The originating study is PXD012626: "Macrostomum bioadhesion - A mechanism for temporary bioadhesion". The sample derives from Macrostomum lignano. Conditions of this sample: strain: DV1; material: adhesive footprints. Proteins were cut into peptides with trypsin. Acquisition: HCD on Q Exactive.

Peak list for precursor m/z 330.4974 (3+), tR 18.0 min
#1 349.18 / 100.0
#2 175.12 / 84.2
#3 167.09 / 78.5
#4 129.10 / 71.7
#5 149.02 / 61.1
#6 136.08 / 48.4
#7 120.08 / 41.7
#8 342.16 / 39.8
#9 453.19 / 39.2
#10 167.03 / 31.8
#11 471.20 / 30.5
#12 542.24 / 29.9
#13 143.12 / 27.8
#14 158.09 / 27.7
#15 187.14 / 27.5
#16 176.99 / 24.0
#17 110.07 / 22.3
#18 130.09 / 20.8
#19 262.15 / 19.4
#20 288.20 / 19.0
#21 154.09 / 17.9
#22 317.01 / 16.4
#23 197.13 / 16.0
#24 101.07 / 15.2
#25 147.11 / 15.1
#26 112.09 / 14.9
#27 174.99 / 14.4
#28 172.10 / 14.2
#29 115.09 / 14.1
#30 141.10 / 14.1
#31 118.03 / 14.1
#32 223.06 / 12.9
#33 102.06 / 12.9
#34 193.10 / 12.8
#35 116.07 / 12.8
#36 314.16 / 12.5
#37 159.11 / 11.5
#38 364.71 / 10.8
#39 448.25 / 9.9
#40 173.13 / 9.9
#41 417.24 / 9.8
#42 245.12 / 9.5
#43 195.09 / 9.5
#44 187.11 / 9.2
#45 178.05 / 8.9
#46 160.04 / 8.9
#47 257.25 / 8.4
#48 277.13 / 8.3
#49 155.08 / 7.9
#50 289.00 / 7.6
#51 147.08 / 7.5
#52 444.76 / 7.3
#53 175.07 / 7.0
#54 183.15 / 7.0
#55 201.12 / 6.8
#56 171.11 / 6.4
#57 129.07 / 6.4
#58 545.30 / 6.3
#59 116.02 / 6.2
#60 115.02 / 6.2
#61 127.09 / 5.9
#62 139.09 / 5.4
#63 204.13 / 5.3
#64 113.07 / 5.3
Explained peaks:
102.06 → imm E
110.07 → imm H
112.09 → imm R-NH3
120.08 → imm F
143.12 → internal AV-CO
147.08 → internal SS-CO
158.09 → y1-NH3
159.11 → internal VS-CO
167.09 → a1
171.11 → internal AV
175.07 → internal SS
175.12 → y1
187.11 → internal VS
245.12 → y2-NH3
262.15 → y2
314.16 → a2
342.16 → b2
349.18 → y3
448.25 → y4
453.19 → b3-H2O
471.20 → b3
542.24 → b4
Peptide candidates:
- H[+57.0215]FEAVSSR [more likely than not, 65%]
- [+57.0215]-HFEAVSSR [less likely, 25%]
Precursor neutral mass: 988.470 Da